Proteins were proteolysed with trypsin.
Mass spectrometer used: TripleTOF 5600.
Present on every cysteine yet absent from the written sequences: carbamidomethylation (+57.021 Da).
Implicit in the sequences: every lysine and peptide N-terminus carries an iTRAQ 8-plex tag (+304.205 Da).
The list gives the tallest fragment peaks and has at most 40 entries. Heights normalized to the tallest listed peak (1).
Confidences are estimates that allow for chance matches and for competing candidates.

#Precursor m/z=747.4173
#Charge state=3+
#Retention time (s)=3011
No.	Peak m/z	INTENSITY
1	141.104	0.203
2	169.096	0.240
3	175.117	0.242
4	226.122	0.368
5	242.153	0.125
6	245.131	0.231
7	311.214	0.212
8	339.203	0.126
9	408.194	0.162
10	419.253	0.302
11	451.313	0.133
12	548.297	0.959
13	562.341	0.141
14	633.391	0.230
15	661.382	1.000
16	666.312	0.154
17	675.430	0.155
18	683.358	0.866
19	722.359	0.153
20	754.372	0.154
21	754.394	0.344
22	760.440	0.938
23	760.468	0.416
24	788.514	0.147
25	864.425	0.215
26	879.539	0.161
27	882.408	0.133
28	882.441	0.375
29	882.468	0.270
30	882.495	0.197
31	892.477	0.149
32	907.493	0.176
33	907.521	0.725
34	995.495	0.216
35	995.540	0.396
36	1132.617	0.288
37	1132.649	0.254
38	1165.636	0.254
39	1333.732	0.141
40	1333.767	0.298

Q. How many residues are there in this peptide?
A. 17 residues.

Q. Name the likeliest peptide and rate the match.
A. NEIVFPAGILQAPFYTR
Assignment confidence: firm, 99%

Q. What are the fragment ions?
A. 175.117 y1, 683.358 y5, 754.394 y6, 882.441 y7, 995.540 y8, 1165.636 y10, 1333.732 y12, 419.253 b1, 548.297 b2, 661.382 b3, 760.440 b4, 907.521 b5, 1132.617 b8, 666.312 y5-NH3, 864.425 y7-H2O, 633.391 a3, 169.096 internal-PA, 245.131 internal-FP, 339.203 internal-PAGI, 408.194 internal-PFY

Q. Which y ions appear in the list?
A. y1, y5, y6, y7, y8, y10 and y12.

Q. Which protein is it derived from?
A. endothelin-converting enzyme 1 (ECE2, A0ABI7YM35), residues 602 to 618; number of other genes with the same peptide: 1.